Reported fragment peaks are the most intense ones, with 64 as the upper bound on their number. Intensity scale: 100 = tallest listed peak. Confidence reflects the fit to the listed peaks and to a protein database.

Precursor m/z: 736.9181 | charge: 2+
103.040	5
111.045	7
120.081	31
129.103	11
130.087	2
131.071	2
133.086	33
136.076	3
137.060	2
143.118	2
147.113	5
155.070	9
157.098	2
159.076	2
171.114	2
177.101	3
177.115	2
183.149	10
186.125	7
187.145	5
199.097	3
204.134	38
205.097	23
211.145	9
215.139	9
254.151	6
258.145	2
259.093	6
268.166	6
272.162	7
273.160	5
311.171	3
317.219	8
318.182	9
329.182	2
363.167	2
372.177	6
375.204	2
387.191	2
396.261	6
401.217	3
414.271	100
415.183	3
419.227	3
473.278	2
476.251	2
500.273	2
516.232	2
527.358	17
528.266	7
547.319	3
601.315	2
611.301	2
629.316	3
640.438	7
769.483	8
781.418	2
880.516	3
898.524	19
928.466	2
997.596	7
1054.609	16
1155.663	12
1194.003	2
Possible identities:
1. FGLTGVEELLPIGK (prob. 99%)
Modifications: none
Elemental formula: C69H113N15O20
Calculated mass: 1471.8286 Da
Precursor error: -4.7 ppm
Explained intensity: 79%
Bond coverage: 12 of 13
Observed mass: 1471.822 Da
Identified fragments: {"147.113": "y1", "204.134": "y2", "317.219": "y3", "414.271": "y4", "527.358": "y5", "640.438": "y6", "769.483": "y7", "898.524": "y8", "997.596": "y9", "1054.609": "y10", "1155.663": "y11", "205.097": "b2", "318.182": "b3", "419.227": "b4", "476.251": "b5", "129.103": "y1-H2O", "130.087": "y1-NH3", "186.125": "y2-H2O", "396.261": "y4-H2O", "880.516": "y8-H2O", "401.217": "b4-H2O", "177.101": "a2", "143.118": "internal GL-CO", "157.098": "internal GV", "159.076": "internal TG", "171.114": "internal GL", "183.149": "internal LP-CO", "187.145": "internal LT-CO", "211.145": "internal LP", "215.139": "internal LT", "254.151": "internal GLT-H2O", "258.145": "internal TGV", "259.093": "internal EE", "268.166": "internal PIG", "272.162": "internal GLT", "329.182": "internal GLTG", "372.177": "internal EEL", "415.183": "internal GVEE", "120.081": "imm. F"}

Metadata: Experimental condition: organism: Anoplocephala perfoliata; material: excretory-secretory products (culture supernatant of adult worms); medium: supplemented DMEM; time: 5 h in vitro maintenance. Proteins were subjected to digestion with trypsin. The measurements were made on Q Exactive HF.